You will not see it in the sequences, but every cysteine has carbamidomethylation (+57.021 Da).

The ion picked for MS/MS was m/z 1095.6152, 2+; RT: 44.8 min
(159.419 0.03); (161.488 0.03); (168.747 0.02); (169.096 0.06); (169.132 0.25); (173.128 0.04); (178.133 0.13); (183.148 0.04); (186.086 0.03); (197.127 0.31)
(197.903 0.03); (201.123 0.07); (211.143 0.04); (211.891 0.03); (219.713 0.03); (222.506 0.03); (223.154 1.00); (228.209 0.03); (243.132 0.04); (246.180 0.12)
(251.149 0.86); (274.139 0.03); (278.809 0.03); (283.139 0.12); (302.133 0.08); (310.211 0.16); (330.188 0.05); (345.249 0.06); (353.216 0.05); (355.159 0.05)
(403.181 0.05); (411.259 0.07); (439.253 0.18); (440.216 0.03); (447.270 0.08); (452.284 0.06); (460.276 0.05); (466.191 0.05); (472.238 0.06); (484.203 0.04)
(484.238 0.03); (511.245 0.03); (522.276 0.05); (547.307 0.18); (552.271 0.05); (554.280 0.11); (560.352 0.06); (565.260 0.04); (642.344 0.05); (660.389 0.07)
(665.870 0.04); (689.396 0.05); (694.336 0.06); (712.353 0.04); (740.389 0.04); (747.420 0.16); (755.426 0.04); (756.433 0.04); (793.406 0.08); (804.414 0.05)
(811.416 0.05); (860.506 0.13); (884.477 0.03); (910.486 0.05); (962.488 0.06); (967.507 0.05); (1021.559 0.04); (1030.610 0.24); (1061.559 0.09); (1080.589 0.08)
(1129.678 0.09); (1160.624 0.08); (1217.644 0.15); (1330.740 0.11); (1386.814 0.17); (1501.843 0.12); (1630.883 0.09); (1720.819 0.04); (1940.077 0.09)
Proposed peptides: {"HLPVLEN[Deamidated]GTVVGIISISDVVK": "99%"}
Modified residues: deamidation on N7
Formula: C99H168N24O31
Calculated mass: 2189.2307 Da
Intensity explained: 75%
Bonds covered: 16 of 20
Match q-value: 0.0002
Protein: Signal-transduction protein with CBS domains (Fjoh_1650, A5FJD8)
Position in protein: 102-122
Neutral mass: 2189.216 Da
Stretches of unproven order: H1-L2, P3-V4, G8-T9, V20-K21
Peak labels: a2 = 223.15, b2 = 251.15, int PV = 197.13, int PV-CO = 169.13, y10 = 1030.61, int PVLE = 439.25, y5 = 547.31, y14 = 1386.81, y7 = 747.42, int LPV = 310.21, b12 = 1217.64, y8 = 860.51, y15 = 1501.84, y2 = 246.18, int PVLEN[Deamidated] = 554.28, b13 = 1330.74, y19 = 1940.08, y16 = 1630.88, b10 = 1061.56, y11 = 1129.68, b4 = 447.27, int SDV = 302.13, b11 = 1160.62, y6 = 660.39, int TV = 201.12, b5 = 560.35, y3 = 345.25, b9 = 962.49, b6 = 689.40, y4 = 460.28, b3-H2O = 330.19, b7 = 804.41, b10-H2O++ = 522.28, int SISD = 403.18, b13++ = 665.87, int LP = 211.14, int TV-CO = 173.13, int LP-CO = 183.15, int LE = 243.13

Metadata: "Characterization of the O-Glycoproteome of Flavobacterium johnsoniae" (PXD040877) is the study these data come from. Biological source: Flavobacterium johnsoniae UW101. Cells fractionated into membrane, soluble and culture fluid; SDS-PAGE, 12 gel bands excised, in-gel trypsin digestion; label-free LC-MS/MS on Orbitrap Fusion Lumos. Experimental condition: strain: UW101; material: soluble fraction; extract: SDS-PAGE gel bands, trypsin digest. Protein digestion was performed with trypsin. Analysis was carried out on Orbitrap Fusion Lumos.